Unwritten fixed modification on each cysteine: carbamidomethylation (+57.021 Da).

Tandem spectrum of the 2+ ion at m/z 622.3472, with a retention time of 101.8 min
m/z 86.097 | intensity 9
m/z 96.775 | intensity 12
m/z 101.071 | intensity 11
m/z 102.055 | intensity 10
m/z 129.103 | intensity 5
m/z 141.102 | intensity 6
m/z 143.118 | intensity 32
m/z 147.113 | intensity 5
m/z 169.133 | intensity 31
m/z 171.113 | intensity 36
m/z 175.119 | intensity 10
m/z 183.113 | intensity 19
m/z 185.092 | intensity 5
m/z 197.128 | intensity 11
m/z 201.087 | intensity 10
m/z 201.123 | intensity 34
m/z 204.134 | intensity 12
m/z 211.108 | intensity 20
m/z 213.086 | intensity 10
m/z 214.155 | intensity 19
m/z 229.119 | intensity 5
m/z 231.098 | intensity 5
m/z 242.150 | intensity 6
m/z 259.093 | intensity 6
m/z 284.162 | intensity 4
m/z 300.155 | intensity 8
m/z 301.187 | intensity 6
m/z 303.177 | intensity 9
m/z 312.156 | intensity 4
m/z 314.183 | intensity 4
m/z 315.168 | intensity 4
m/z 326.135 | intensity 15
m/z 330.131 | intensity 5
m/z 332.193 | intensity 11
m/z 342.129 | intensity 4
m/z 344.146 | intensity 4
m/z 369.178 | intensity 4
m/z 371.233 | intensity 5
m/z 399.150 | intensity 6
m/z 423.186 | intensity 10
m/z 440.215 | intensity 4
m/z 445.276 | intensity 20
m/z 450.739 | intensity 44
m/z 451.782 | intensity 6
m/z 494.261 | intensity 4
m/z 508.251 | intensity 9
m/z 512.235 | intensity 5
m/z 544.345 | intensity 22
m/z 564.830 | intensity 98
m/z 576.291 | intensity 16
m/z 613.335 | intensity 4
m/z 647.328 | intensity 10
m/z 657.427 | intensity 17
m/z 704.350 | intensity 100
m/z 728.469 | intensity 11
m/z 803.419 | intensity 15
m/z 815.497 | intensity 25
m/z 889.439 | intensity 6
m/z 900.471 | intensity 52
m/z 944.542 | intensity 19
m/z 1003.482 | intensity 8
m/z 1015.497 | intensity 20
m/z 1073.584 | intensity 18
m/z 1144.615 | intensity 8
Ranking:
1. VAEESAIVLQGK (99%)
Formula: C54H94N14O19
Bond coverage: 11 of 11
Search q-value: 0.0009
Termini: one end was not made by the enzyme
Order not fixed by the main ion series: none
Ions assigned:
m/z 86.097 | intensity 9 | assignment immonium L/I
m/z 96.775 | intensity 12 | assignment unassigned
m/z 101.071 | intensity 11 | assignment immonium Q
m/z 102.055 | intensity 10 | assignment immonium E
m/z 129.103 | intensity 5 | assignment y1-H2O
m/z 141.102 | intensity 6 | assignment unassigned
m/z 143.118 | intensity 32 | assignment a2
m/z 147.113 | intensity 5 | assignment y1
m/z 169.133 | intensity 31 | assignment unassigned
m/z 171.113 | intensity 36 | assignment b2
m/z 175.119 | intensity 10 | assignment unassigned
m/z 183.113 | intensity 19 | assignment unassigned
m/z 185.092 | intensity 5 | assignment unassigned
m/z 197.128 | intensity 11 | assignment unassigned
m/z 201.087 | intensity 10 | assignment unassigned
m/z 201.123 | intensity 34 | assignment unassigned
m/z 204.134 | intensity 12 | assignment y2
m/z 211.108 | intensity 20 | assignment unassigned
m/z 213.086 | intensity 10 | assignment unassigned
m/z 214.155 | intensity 19 | assignment unassigned
m/z 229.119 | intensity 5 | assignment unassigned
m/z 231.098 | intensity 5 | assignment unassigned
m/z 242.150 | intensity 6 | assignment unassigned
m/z 259.093 | intensity 6 | assignment unassigned
m/z 284.162 | intensity 4 | assignment unassigned
m/z 300.155 | intensity 8 | assignment b3
m/z 301.187 | intensity 6 | assignment unassigned
m/z 303.177 | intensity 9 | assignment unassigned
m/z 312.156 | intensity 4 | assignment unassigned
m/z 314.183 | intensity 4 | assignment y3-H2O
m/z 315.168 | intensity 4 | assignment y3-NH3
m/z 326.135 | intensity 15 | assignment unassigned
m/z 330.131 | intensity 5 | assignment AEE internal
m/z 332.193 | intensity 11 | assignment y3
m/z 342.129 | intensity 4 | assignment unassigned
m/z 344.146 | intensity 4 | assignment unassigned
m/z 369.178 | intensity 4 | assignment unassigned
m/z 371.233 | intensity 5 | assignment unassigned
m/z 399.150 | intensity 6 | assignment unassigned
m/z 423.186 | intensity 10 | assignment unassigned
m/z 440.215 | intensity 4 | assignment unassigned
m/z 445.276 | intensity 20 | assignment y4
m/z 450.739 | intensity 44 | assignment unassigned
m/z 451.782 | intensity 6 | assignment unassigned
m/z 494.261 | intensity 4 | assignment unassigned
m/z 508.251 | intensity 9 | assignment unassigned
m/z 512.235 | intensity 5 | assignment unassigned
m/z 544.345 | intensity 22 | assignment y5
m/z 564.830 | intensity 98 | assignment unassigned
m/z 576.291 | intensity 16 | assignment unassigned
m/z 613.335 | intensity 4 | assignment unassigned
m/z 647.328 | intensity 10 | assignment unassigned
m/z 657.427 | intensity 17 | assignment y6
m/z 704.350 | intensity 100 | assignment unassigned
m/z 728.469 | intensity 11 | assignment y7
m/z 803.419 | intensity 15 | assignment unassigned
m/z 815.497 | intensity 25 | assignment y8
m/z 889.439 | intensity 6 | assignment unassigned
m/z 900.471 | intensity 52 | assignment unassigned
m/z 944.542 | intensity 19 | assignment y9
m/z 1003.482 | intensity 8 | assignment unassigned
m/z 1015.497 | intensity 20 | assignment unassigned
m/z 1073.584 | intensity 18 | assignment y10
m/z 1144.615 | intensity 8 | assignment y11

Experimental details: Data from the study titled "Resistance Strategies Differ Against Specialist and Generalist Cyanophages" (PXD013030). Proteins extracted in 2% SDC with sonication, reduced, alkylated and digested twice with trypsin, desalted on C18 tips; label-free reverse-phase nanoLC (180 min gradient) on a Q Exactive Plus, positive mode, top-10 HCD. Sample conditions: organism: Synechococcus; treatment: cyanophage infection. The peptides result from digestion with trypsin. Peptides were fragmented with HCD.